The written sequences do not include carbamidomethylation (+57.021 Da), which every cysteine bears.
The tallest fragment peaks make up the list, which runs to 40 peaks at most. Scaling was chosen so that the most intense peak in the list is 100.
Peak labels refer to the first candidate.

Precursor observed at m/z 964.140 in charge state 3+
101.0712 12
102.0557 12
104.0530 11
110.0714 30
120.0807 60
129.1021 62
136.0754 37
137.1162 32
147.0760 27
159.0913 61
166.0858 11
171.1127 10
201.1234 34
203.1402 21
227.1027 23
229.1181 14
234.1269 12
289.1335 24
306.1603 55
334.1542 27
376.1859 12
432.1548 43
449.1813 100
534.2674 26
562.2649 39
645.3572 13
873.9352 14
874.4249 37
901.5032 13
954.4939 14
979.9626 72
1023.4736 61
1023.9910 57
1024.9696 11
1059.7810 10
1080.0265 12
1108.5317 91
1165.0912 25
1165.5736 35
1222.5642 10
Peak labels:
| m/z | ion |
|---|---|
| 101.0712 | immonium Q |
| 102.0557 | immonium E |
| 120.0807 | immonium F |
| 129.1021 | y1-H2O |
| 159.0913 | immonium W |
| 171.1127 | int IG |
| 201.1234 | int LS |
| 229.1181 | int DI |
| 306.1603 | a2 |
| 334.1542 | b2 |
| 376.1859 | int FDI |
| 449.1813 | b3 |
| 534.2674 | a4 |
| 562.2649 | b4 |
| 645.3572 | y6 |
| 873.9352 | y16^2+ |
| 901.5032 | y8 |
| 979.9626 | y18^2+ |
| 1023.4736 | y19^2+ |
| 1080.0265 | y20^2+ |
| 1108.5317 | y21^2+ |
| 1165.0912 | y22^2+ |
Best candidate: WFDIIGLSPDSQEDESGIKQAAENIK, probability 90%
Formula: C127H196N32O45 | Theoretical neutral mass: 2889.4032 Da | Source protein: Acyl-protein thioesterase 1 (LYPLA1, O75608) | Protein positions: 72-97 | Species: Homo sapiens | Measured neutral mass: 2889.398 Da

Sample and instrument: The sample originates from Homo sapiens. SILAC-labelled cell lysates mixed, limited proteolysis with proteinase K followed by trypsin (double digestion) or trypsin only (single digestion); bottom-up LC-MS/MS on a Q Exactive, three technical injections per biological replicate. Experimental condition: material: cell lysate; method: SILAC, Q Exactive; silac pair: MCF-10A vs MCF-7. Fragmentation = HCD.